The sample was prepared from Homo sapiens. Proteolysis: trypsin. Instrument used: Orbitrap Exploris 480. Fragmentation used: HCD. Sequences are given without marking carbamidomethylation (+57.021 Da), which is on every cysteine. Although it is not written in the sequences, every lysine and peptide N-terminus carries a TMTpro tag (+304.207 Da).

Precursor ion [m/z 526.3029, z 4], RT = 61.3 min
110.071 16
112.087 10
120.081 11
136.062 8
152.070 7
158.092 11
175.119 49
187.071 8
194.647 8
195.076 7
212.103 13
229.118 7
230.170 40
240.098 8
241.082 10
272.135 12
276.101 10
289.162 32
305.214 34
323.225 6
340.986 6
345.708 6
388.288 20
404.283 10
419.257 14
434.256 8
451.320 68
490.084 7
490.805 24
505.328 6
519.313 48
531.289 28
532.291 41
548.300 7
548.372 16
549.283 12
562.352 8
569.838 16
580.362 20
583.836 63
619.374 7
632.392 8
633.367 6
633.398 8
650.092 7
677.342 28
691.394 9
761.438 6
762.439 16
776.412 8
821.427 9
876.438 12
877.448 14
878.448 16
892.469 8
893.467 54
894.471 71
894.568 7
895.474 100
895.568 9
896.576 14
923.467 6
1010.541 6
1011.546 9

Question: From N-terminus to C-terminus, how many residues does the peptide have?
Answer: It has 10 residues.

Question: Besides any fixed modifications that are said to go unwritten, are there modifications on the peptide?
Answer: No, nothing to report.

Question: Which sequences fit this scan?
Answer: {"NEKGEVEQEK": "very high"}

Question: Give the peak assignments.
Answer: 451.32 is y1; 583.84 is b5 2+; 519.31 is b4 2+; 305.21 is cleaved tag; 490.81 is b3 2+; 580.36 is y2; 419.26 is b1; 691.39 is y3-NH3; 562.35 is y2-H2O; 619.37 is int(EKG); 548.30 is b2; 345.71 is y3-H2O 2+; 633.37 is b6 2+

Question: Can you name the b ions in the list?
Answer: b1, b2, b3, b4, b5 and b6.

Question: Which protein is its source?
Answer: Plasma membrane calcium-transporting ATPase 4 (ATP2B4, P23634), residues 733 to 742.

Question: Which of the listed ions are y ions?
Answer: y1 and y2.

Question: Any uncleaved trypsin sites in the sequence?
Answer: Missed sites: 1, after K3.